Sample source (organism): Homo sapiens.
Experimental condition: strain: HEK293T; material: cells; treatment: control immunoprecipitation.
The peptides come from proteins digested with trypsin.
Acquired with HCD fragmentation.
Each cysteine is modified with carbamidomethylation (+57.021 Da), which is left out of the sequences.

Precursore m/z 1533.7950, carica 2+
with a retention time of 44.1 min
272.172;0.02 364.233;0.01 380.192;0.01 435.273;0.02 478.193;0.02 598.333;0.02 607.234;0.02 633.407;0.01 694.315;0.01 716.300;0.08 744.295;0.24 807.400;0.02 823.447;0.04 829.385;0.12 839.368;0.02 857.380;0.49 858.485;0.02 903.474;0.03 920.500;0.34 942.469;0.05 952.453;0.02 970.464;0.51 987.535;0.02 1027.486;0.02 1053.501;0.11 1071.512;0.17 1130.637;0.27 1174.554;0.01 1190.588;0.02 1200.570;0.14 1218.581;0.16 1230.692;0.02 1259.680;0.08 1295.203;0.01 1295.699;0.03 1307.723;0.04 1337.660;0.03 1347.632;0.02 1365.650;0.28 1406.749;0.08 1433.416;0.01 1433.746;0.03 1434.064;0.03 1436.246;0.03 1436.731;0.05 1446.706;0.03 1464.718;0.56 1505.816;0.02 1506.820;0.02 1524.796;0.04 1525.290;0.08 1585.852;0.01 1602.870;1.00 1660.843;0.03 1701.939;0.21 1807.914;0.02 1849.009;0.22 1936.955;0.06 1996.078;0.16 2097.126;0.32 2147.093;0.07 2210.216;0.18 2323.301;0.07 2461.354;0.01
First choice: YAQDEHLITFFVPVFEPLPPQYFIR
Reliability: high
Mods: none; Protein: U5 small nuclear ribonucleoprotein 200 kDa helicase (SNRNP200, O75643); Protein positions: 1245-1269; Protein's organism: Homo sapiens; Stretches of unproven order: Y1-D4, P17-L18, P20-Q21, F23-R25
Peak labels: y13 = 1602.870 | b12 = 1464.718 | b8 = 970.464 | b7 = 857.380 | y7 = 920.500 | y17 = 2097.126 | b11 = 1365.650 | y9 = 1130.637 | b6 = 744.295 | y15 = 1849.009 | y14 = 1701.939 | y18 = 2210.216 | b9 = 1071.512 | y16 = 1996.078 | b10 = 1218.581 | b10-H2O = 1200.570 | a7 = 829.385 | b9-H2O = 1053.501 | y11 = 1406.749 | y10 = 1259.680 | parent-NH3²⁺ = 1525.290 | a6 = 716.300 | b18 = 2147.093 | y19 = 2323.301 | b16 = 1936.955 | a8 = 942.469 | a12 = 1436.731 | y6 = 823.447 | parent-H2O²⁺ = 1524.796 | b14 = 1660.843 | a11 = 1337.660 | b12-H2O = 1446.706 | y7-NH3 = 903.474 | y21²⁺ M+1 = 1295.699 | b15 = 1807.914 | a10 = 1190.588 | y4 = 598.333 | b8-H2O = 952.453 | y12 M+1 = 1506.820 | b5 = 607.234 | y12 = 1505.816 | b7-H2O = 839.368 | y3 = 435.273 | b11-H2O = 1347.632 | b4 = 478.193 | y21²⁺ = 1295.203 | y13-NH3 = 1585.852 | internal EHL = 380.192 | internal HLI = 364.233